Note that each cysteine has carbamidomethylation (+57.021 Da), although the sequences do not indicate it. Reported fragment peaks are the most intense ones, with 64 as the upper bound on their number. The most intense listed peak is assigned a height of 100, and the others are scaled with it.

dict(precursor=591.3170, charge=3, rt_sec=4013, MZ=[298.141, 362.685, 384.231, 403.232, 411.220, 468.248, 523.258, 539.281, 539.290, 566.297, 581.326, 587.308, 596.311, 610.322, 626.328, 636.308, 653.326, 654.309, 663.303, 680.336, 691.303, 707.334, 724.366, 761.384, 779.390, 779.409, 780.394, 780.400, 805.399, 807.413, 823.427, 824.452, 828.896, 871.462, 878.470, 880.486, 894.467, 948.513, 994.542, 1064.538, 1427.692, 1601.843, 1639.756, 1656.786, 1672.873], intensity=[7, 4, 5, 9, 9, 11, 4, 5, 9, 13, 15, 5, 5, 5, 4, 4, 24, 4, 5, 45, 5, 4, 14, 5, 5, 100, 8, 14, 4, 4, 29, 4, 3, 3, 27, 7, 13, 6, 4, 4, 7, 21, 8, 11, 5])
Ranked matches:
1. VAPEAIQNAVVNYAQGK - very strong
Modified residues: none
Bond coverage: 10 of 16
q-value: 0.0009
Precursor neutral mass: 1770.929 Da
Termini: one end was not made by the enzyme
Residues the ladder does not order: P3-A5, Q7-N8, A14-K17
Annotation:
int(APE)	298.141
y4	403.232
b5	468.248
int(PEAIQ)	539.281
y5	566.297
b6	581.326
y11²⁺	596.311
int(PEAIQN)	653.326
y6-NH3	663.303
y6	680.336
y7	779.409
b8	823.427
y8	878.470
b9	894.467
y15	1601.843
y16	1672.873

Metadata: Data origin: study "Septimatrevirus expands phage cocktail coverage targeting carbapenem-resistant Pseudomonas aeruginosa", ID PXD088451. Cleavage enzyme: trypsin. The data come from timsTOF HT.